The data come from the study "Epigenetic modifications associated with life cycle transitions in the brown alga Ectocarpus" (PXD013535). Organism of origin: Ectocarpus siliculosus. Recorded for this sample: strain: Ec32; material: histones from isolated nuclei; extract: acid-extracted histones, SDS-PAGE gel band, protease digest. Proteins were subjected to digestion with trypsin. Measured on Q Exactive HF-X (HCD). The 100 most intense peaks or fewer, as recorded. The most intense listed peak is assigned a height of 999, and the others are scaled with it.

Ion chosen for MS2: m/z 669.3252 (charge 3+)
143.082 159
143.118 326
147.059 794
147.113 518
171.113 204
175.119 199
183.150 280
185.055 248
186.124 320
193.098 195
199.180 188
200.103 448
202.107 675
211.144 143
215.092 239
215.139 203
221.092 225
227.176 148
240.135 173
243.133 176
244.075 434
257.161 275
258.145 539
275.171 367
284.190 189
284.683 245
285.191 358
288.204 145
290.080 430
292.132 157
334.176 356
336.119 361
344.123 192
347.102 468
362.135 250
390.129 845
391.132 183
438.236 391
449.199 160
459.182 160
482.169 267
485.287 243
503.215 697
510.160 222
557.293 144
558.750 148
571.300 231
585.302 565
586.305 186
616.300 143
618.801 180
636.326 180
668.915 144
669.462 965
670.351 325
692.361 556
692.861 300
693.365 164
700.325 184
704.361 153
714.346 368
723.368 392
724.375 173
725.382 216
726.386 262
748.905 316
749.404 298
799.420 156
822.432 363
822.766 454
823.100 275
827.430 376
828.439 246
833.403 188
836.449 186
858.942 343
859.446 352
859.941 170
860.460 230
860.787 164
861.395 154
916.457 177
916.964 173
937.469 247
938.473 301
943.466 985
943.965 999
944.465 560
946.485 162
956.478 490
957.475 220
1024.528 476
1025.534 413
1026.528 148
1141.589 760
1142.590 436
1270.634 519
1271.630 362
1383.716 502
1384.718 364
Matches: {"C(+71.04)DGYILEGKELEFYQK": "90%"}
PTMs: propionamide on C1 | Chemical formula: C91H136N20O29S | Mass error: +1.7 ppm | Matched intensity: 42% | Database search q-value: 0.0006 | Source protein: 40S ribosomal protein S8 (Esi_0108_0022, D7FHG3) | Position in protein: 183-198 | Species: Ectocarpus siliculosus | Precursor neutral mass: 2004.954 Da | Residues whose order the peaks leave open: G8-K9
Fragment annotation: 147.113 (y1); 275.171 (y2); 438.236 (y3); 585.302 (y4); 714.346 (y5); 827.430 (y6); 956.478 (y7); 1141.589 (y9); 571.300 (y9^2); 1270.634 (y10); 1383.716 (y11); 692.361 (y11^2); 748.905 (y12^2); 858.942 (y14^2); 916.457 (y15^2); 290.080 (b2); 347.102 (b3); 510.160 (b4); 257.161 (y2-H2O); 258.145 (y2-NH3); 147.059 (a1); 482.169 (a4); 334.176 (GYI internal); 336.119 (DGY internal); 586.305 (y4 iso1); 692.861 (y11^2 iso1); 693.365 (y11^2 iso2); 749.404 (y12^2 iso1); 828.439 (y6 iso1); 859.446 (y14^2 iso1); 859.941 (y14^2 iso2); 916.964 (y15^2 iso1); 957.475 (y7 iso1); 1142.590 (y9 iso1); 1271.630 (y10 iso1); 1384.718 (y11 iso1)